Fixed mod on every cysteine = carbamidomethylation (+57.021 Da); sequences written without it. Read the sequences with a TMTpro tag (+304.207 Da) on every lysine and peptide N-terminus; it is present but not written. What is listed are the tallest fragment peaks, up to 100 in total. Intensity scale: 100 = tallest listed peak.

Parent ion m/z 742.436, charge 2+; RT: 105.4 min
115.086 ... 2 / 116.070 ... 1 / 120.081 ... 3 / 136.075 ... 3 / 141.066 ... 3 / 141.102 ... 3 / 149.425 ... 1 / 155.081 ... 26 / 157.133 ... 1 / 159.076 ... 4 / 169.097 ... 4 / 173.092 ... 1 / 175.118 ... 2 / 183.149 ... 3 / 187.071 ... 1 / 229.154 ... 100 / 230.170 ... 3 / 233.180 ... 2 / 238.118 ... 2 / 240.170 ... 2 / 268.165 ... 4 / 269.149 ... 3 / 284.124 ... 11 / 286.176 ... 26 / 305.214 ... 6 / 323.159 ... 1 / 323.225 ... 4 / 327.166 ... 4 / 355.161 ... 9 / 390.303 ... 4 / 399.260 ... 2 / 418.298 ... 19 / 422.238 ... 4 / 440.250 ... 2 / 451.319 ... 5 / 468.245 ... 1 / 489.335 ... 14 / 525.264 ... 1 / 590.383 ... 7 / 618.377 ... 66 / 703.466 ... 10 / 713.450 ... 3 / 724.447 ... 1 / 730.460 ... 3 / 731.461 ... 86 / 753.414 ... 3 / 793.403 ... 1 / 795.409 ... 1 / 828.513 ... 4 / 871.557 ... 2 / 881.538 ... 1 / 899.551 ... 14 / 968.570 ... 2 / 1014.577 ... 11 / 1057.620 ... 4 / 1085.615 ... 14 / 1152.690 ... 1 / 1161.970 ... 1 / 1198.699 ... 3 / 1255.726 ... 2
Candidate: LAELPADALGPL
Assignment confidence: 99%
Formula: C62[13C]7H115N13[15N]2O20 | Theoretical neutral mass: 1482.8618 Da | Matched intensity: 88% | Bonds covered: 10 of 11 | Protein: Insulin-like growth factor-binding protein complex acid labile subunit (IGFALS, P35858) | Protein positions: 470-481 | Species: Homo sapiens | Specificity: one end was not made by the enzyme
Labelled peaks:
141.102 internal PA-CO
155.081 internal GP
159.076 internal AD-CO
169.097 internal PA
187.071 internal AD
229.154 y2
268.165 y3-H2O
284.124 internal PAD
286.176 y3
305.214 intact tag
355.161 internal PADA
390.303 a1
399.260 y4
418.298 b1
468.245 internal PADAL
489.335 b2
525.264 internal PADALG
590.383 a3
618.377 b3
703.466 a4
713.450 b4-H2O
731.461 b4
753.414 y8
828.513 b5
871.557 a6
881.538 b6-H2O
899.551 b6
1014.577 b7
1057.620 a8
1085.615 b8
1198.699 b9
1255.726 b10

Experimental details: Material from Homo sapiens was analysed. The protease used was trypsin. Run on Orbitrap Exploris 480, fragmented with HCD.